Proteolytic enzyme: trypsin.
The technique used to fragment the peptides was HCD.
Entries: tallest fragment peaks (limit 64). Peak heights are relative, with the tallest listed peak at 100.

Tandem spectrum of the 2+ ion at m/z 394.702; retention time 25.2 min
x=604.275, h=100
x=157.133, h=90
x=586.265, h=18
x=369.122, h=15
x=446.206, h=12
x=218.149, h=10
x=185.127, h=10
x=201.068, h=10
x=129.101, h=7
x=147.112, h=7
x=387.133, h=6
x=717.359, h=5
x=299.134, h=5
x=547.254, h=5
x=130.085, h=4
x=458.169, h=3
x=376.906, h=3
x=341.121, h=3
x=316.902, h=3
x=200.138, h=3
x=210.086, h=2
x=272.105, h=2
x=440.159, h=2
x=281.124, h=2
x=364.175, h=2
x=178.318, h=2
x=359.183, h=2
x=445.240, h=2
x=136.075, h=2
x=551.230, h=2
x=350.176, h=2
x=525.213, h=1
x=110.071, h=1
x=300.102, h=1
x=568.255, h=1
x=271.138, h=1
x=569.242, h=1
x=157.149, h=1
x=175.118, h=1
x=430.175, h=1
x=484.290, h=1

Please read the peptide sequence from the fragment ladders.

The 2+ precursor ion, m/z 394.702, has neutral mass 787.389 Da.

y series from the C-terminal end, starting value H2O + H+ (19.018):
y1 147.112: +128.094 = K
y2 218.149: +71.037 = A
y3 446.206: +228.057 = C(+125.05)
y4 547.254: +101.048 = T
y5 604.275: +57.021 = G
y6 717.359: +113.084 = L/I
From the final y ion to the full peptide (MH+): 71.04 = A

The matched sequence, AIGTC[Nethylmaleimide]AK, has a theoretical mass of 787.390 Da. The ladders do not distinguish L from I.

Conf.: 99%
Fragment annotation:
y1-H2O	129.101
y1-NH3	130.085
y1	147.112
a2	157.133
b2	185.127
y2-H2O	200.138
y2	218.149
int(C[Nethylmaleimide]A-CO)	272.105
int(C[Nethylmaleimide]A)	300.102
y6-H2O(2+)	350.176
y6(2+)	359.183
int(GTC[Nethylmaleimide]-H2O)	369.122
int(GTC[Nethylmaleimide])	387.133
y3	446.206
int(GTC[Nethylmaleimide]A)	458.169
y4	547.254
y5-H2O	586.265
y5	604.275
y6	717.359